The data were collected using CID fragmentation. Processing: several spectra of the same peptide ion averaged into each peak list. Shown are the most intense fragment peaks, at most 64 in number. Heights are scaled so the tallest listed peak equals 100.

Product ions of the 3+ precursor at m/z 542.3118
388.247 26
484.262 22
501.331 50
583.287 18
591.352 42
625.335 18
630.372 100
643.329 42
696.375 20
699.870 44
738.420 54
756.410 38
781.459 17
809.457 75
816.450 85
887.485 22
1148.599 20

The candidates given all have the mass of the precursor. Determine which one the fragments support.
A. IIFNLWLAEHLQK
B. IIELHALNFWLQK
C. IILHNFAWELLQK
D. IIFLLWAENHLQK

Answer: C

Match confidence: 0.99
Ion assignments: 388.247 = y3, 484.262 = int ELLQ, 501.331 = y4, 591.352 = b5, 630.372 = y5, 643.329 = y10^2+, 699.870 = y11^2+, 738.420 = b6, 756.410 = y12^2+, 781.459 = a7, 809.457 = b7, 816.450 = y6, 887.485 = y7, 1148.599 = y9